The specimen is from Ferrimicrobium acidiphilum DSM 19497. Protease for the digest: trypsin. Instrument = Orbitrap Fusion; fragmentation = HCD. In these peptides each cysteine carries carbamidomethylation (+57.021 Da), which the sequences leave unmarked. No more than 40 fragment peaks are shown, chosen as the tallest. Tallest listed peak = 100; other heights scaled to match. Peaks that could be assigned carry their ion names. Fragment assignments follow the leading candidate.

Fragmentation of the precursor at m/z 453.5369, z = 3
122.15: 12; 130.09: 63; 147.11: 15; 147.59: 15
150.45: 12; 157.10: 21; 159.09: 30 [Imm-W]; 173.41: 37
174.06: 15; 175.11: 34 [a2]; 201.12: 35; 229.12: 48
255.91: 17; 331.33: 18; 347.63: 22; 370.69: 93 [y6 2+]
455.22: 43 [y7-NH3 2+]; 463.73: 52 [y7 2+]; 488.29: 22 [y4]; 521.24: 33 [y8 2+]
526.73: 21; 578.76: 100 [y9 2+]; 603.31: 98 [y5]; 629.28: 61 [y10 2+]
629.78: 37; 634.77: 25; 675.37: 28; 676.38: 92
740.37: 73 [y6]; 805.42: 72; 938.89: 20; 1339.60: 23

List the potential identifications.
TTDDWHDAIER
Reliability: 0.99

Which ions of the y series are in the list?
y4, y5, y6, y7, y8, y9 and y10.

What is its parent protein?
dTDP-4-dehydrorhamnose reductase (rfbD, A0A0D8FYH8), residues 270 to 280.

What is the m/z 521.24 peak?
m/z 521.24 corresponds to y8 2+, i.e. the last 8 residues (DWHDAIER), charge 2+.